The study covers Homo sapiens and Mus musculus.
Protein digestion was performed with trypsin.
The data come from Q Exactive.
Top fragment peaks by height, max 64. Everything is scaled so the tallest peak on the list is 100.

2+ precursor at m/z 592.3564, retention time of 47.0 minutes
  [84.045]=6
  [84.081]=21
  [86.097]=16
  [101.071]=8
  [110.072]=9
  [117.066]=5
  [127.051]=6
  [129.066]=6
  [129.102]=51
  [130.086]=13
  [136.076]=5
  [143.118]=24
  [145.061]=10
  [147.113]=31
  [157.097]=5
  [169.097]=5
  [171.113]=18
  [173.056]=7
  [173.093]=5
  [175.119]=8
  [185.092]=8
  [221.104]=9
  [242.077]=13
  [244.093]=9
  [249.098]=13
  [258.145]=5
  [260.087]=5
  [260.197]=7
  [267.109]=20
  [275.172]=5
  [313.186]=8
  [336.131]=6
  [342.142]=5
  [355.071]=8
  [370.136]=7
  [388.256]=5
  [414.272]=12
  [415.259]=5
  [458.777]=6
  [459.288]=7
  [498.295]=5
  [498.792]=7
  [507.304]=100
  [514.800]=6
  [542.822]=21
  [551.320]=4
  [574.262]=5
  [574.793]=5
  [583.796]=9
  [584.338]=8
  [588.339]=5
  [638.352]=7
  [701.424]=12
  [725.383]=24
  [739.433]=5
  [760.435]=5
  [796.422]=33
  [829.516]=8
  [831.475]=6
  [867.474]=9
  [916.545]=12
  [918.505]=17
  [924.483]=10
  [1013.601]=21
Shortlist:
1) VAPSKLEALQK, confident, 99%
PTMs: none
Precursor mass error: +0.9 ppm
Intensity explained: 56%
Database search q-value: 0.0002
Precursor neutral mass: 1182.698 Da
Order not fixed by the main ion series: E7-A8
Assigned peaks: {"147.113": "y1", "275.172": "y2", "388.256": "y3", "588.339": "y5", "701.424": "y6", "829.516": "y7", "415.259": "y7 2+", "916.545": "y8", "458.777": "y8 2+", "1013.601": "y9", "507.304": "y9 2+", "542.822": "y10 2+", "171.113": "b2", "129.102": "y1-H2O", "130.086": "y1-NH3", "258.145": "y2-NH3", "498.295": "y9-H2O 2+", "498.792": "y9-NH3 2+", "143.118": "a2", "157.097": "int PS-CO", "169.097": "int AP", "185.092": "int PS", "313.186": "int PSK", "84.045": "Imm-E-H2O", "84.081": "Imm-K-NH3", "86.097": "Imm-L/I", "101.071": "Imm-Q"}
Probably co-isolated: GSDGAASSYQLK (2+), giving b2 145.061, b3 260.087, y2 260.197, y4 551.320, y5 638.352, y6 725.383, y7 796.422, y9 924.483